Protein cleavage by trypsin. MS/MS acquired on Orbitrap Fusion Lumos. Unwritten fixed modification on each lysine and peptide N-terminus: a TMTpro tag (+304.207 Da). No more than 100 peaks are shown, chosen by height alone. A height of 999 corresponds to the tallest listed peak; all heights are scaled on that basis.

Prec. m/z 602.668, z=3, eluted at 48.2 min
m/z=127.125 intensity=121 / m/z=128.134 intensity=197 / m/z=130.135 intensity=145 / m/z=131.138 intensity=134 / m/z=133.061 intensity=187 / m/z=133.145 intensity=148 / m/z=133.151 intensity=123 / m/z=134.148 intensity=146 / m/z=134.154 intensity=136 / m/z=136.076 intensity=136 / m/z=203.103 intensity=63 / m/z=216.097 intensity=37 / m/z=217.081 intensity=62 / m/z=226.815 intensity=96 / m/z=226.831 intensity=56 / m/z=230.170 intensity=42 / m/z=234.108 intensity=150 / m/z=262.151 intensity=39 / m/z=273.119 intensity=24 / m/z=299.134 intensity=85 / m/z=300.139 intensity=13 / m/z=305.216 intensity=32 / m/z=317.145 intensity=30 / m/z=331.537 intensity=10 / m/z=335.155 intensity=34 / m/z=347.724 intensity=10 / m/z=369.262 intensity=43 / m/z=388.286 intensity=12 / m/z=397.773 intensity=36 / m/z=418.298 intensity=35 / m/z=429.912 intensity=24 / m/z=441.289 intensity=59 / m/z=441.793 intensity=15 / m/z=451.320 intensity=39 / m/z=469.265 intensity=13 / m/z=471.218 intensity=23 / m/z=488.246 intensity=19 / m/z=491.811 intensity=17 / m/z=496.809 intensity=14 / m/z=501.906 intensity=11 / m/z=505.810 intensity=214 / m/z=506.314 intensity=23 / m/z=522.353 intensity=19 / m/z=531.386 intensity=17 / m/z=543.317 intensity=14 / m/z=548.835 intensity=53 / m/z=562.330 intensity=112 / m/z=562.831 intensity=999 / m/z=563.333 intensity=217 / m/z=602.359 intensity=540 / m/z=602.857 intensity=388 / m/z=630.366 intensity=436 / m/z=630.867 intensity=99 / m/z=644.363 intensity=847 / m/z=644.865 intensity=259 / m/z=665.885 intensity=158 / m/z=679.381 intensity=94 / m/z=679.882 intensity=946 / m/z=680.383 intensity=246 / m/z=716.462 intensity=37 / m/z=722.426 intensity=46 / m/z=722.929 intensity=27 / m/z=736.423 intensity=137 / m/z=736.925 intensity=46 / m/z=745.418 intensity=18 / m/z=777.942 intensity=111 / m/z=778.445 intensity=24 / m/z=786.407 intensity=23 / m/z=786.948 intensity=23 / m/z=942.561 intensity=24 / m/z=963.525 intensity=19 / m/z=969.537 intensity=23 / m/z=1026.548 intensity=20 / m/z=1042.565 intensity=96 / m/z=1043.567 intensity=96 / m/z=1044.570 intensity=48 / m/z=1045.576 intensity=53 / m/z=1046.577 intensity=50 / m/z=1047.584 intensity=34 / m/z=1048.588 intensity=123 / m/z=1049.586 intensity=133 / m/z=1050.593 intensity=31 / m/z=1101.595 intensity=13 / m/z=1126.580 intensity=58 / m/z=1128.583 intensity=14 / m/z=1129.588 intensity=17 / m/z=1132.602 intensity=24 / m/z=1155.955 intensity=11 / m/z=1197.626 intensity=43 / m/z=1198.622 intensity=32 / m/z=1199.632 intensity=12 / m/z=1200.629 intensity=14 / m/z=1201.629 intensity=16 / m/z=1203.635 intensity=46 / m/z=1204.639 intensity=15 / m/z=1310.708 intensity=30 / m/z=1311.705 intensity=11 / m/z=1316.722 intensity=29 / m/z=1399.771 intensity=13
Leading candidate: KGSENYALTTN
Match confidence: 99%
Formula: C66[13C]14H130N16[15N]4O26 | Calculated mass: 1804.9816 Da | Bond coverage: 9 of 10 | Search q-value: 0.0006 | Neutral mass: 1804.982 Da | Specificity: one end was not made by the enzyme | Order taken from the database: T10-N11
Identified fragments: 127.125 (reporter ion) | 128.134 (reporter ion) | 130.135 (reporter ion) | 131.138 (reporter ion) | 133.145 (reporter ion) | 133.151 (reporter ion) | 134.148 (reporter ion) | 134.154 (reporter ion) | 136.076 (immonium Y) | 203.103 (internal-TT) | 216.097 (y2-18) | 217.081 (y2-17) | 234.108 (y2) | 305.216 (cleaved tag) | 317.145 (y3-18) | 335.155 (y3) | 369.262 (b1^2) | 397.773 (b2^2) | 441.289 (b3^2) | 441.793 (b3^2+i) | 496.809 (b4-18^2) | 505.810 (b4^2) | 506.314 (b4^2+i) | 562.831 (b5^2) | 563.333 (b5^2+i) | 644.363 (b6^2) | 644.865 (b6^2+i) | 679.882 (b7^2) | 680.383 (b7^2+i) | 736.423 (b8^2) | 736.925 (b8^2+i) | 777.942 (b9-18^2) | 778.445 (b9-18^2+i) | 786.948 (b9^2)